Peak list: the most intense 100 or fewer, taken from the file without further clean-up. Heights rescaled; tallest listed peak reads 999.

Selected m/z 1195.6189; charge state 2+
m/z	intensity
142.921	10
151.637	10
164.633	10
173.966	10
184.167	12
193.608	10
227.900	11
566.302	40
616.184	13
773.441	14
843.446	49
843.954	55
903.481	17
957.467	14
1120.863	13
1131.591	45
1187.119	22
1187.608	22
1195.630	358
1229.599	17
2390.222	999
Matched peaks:
1195.630,precursor²⁺
843.954,y16²⁺+i
843.446,y16²⁺
1131.591,y11
566.302,y11²⁺
1187.119,precursor-NH3²⁺
903.481,b8
1229.599,y12-NH3
773.441,y7
Best hit: LFEISDVVLQDSAAETGAVNRR (60%) or none of these (40%)
Observed mass: 2389.223 Da

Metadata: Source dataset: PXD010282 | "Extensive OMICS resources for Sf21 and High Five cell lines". Organisms in this study: Spodoptera frugiperda and Trichoplusia ni. Digested with trypsin. Note that fragments of known charge are reported as if singly charged.